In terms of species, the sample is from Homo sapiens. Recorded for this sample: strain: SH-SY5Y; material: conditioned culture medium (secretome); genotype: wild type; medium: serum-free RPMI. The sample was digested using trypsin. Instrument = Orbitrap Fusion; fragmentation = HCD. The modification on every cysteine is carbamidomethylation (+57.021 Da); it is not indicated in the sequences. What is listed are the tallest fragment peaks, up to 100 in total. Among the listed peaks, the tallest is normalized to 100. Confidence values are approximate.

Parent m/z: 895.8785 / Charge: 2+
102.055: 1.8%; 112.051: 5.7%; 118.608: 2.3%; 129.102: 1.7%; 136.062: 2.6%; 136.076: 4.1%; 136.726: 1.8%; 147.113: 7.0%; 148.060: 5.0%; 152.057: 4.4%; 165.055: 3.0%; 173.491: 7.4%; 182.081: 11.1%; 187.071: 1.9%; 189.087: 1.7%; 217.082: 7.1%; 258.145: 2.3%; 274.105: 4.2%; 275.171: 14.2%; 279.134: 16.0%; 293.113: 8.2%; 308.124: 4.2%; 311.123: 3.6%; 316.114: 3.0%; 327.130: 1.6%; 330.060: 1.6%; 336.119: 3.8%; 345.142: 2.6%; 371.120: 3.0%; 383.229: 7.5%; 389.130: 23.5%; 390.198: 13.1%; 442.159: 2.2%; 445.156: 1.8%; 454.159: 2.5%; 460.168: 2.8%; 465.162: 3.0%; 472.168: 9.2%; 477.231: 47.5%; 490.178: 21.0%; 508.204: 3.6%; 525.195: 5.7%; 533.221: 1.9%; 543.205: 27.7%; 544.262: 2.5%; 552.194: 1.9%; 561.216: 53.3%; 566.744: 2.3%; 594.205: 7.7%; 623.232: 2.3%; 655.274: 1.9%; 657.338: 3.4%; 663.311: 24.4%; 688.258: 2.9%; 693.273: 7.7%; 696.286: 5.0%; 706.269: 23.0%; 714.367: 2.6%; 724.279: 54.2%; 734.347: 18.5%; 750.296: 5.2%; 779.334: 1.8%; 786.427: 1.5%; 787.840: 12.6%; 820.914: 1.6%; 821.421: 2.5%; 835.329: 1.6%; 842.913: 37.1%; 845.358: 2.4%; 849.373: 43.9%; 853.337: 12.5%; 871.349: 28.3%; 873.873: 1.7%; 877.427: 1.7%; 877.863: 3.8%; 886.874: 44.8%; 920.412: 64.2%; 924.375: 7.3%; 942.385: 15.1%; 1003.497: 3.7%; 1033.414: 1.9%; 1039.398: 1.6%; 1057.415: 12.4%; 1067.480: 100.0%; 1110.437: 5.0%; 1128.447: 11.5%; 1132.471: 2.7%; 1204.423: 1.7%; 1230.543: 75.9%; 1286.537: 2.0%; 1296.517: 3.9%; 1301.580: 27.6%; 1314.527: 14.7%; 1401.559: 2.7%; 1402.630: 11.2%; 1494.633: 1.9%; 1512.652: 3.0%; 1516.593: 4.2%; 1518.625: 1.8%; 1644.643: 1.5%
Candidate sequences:
* TDGDTAYFADAWSDQK | 0.99
PTMs: none
Molecular formula: C78H107N19O30
Calculated mass: 1789.7431 Da
Share of listed intensity explained: 80%
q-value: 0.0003
Protein: Dopamine beta-hydroxylase (DBH, P09172)
Location: 105-120
Taxon: Homo sapiens
Specificity: one end was not made by the enzyme
Residues the ladder does not order: none
Annotation:
y(9) 1067.480
y(10) 1230.543
y(8) 920.412
b(7) 724.279
b(6) 561.216
y(4) 477.231
parent-18^2 886.874
y(7) 849.373
b(8) 871.349
b(6)-18 543.205
y(11) 1301.580
y(5) 663.311
b(4) 389.130
b(7)-18 706.269
b(5) 490.178
y(6) 734.347
b(9) 942.385
b(12) 1314.527
y(2) 275.171
y(3) 390.198
y(14)^2 787.840
b(8)-18 853.337
b(10) 1057.415
b(11) 1128.447
y(12) 1402.630
b(5)-18 472.168
b(9)-18 924.375
b(2) 217.082
y(1) 147.113
b(11)-18 1110.437
a(7) 696.286
b(14) 1516.593
b(3) 274.105
imm(Y) 136.076
b(12)-18 1296.517
b(4)-18 371.120
b(13) 1401.559
GDTA internal 345.142
y(15)^2 845.358
y(2)-17 258.145
a(12) 1286.537
a(6) 533.221
AD internal 187.071
y(14)-17^2 779.334
a(2) 189.087
y(1)-18 129.102
b(10)-18 1039.398
b(15) 1644.643